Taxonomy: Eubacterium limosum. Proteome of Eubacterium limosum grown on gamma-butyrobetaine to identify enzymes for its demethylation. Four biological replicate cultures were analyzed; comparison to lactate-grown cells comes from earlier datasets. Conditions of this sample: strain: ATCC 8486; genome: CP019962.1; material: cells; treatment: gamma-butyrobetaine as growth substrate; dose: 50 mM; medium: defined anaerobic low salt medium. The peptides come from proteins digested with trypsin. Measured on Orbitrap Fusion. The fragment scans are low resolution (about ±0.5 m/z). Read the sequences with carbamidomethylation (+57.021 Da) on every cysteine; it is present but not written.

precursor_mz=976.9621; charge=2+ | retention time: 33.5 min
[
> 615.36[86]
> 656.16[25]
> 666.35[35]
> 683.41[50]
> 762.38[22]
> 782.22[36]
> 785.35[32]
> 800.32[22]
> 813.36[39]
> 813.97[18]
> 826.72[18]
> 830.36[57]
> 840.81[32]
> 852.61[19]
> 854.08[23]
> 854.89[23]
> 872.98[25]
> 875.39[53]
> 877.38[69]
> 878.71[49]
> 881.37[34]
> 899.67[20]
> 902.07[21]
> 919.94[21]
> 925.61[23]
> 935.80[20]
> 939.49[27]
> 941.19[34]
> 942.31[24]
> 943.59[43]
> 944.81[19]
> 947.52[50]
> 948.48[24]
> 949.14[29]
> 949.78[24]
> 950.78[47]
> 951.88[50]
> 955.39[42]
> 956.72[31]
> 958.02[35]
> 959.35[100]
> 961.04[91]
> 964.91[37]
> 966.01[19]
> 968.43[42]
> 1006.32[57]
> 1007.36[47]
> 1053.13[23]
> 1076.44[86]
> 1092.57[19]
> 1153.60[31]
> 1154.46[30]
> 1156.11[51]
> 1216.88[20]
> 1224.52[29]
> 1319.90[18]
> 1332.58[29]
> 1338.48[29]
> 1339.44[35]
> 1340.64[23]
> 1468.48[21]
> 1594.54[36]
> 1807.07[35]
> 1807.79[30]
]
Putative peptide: EIELEDAFEN(+0.98)M(+15.99)GAQLVK
Estimated confidence: 0.99
Modifications: deamidation on N10 and oxidation on M11
Formula: C84H133N19O32S
Theoretical neutral mass: 1951.9085 Da
Matched intensity: 29%
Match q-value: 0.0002
Neutral mass: 1951.910 Da
Residues whose order the peaks leave open: E1-L4, G12-Q14, L15-K17
Fragment annotation:
615.36,y6
762.38,y7
877.38,y8
1006.32,y9
1153.60,y10
1224.52,y11
1339.44,y12
1468.48,y13
800.32,b7
947.52,b8
1076.44,b9
1338.48,b11
1594.54,b14
782.22,b7-18
948.48,b8 isotope
1340.64,y12 isotope